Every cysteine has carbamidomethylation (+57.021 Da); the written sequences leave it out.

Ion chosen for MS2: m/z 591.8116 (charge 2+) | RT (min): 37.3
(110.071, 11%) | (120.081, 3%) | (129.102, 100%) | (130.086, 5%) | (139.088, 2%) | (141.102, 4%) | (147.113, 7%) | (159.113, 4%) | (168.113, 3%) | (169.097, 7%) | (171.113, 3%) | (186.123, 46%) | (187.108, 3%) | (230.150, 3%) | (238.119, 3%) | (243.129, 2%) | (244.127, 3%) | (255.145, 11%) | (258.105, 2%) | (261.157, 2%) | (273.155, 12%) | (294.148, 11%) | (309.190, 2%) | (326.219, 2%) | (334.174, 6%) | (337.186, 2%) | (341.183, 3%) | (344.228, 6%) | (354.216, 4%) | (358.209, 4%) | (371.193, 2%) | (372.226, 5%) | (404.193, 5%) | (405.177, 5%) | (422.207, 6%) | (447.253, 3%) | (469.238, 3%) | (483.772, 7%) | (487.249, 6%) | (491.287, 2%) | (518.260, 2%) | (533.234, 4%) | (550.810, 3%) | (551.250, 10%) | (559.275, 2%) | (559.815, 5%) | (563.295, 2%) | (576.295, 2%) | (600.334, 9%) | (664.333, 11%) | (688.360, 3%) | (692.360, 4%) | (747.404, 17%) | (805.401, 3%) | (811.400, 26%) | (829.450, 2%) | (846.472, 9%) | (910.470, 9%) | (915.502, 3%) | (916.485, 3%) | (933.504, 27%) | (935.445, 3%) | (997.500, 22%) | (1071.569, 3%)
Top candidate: GKSVFLEQM(ox)K - confident
Formula: C52H87N13O16S
Precursor mass error: -2.4 ppm
Intensity explained: 83%
Cleavages seen: 8 of 9
Observed mass: 1181.609 Da
Order not shown by the fragments: G1-K2
Peak assignments:
| m/z | ion |
|---|---|
| 120.081 | immonium F |
| 129.102 | y1-H2O |
| 130.086 | y1-NH3 |
| 147.113 | y1 |
| 159.113 | int. SV-CO |
| 168.113 | b2-H2O |
| 169.097 | b2-NH3 |
| 186.123 | b2 |
| 187.108 | int. SV |
| 230.150 | y2-CH4SO |
| 255.145 | b3-H2O |
| 261.157 | int. FL |
| 273.155 | b3 |
| 294.148 | y2 |
| 334.174 | int. SVF |
| 344.228 | a4 |
| 354.216 | b4-H2O |
| 358.209 | y3-CH4SO |
| 371.193 | int. LEQ |
| 372.226 | b4 |
| 404.193 | y3-H2O |
| 405.177 | y3-NH3 |
| 422.207 | y3 |
| 487.249 | y4-CH4SO |
| 518.260 | int. FLEQ |
| 533.234 | y4-H2O |
| 551.250 | y4 |
| 559.815 | p-CH4SO²⁺ |
| 600.334 | y5-CH4SO |
| 664.333 | y5 |
| 747.404 | y6-CH4SO |
| 811.400 | y6 |
| 846.472 | y7-CH4SO |
| 910.470 | y7 |
| 933.504 | y8-CH4SO |
| 997.500 | y8 |

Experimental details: Organism of origin: Homo sapiens. Protein digestion was performed with trypsin. How were the ions fragmented? By HCD.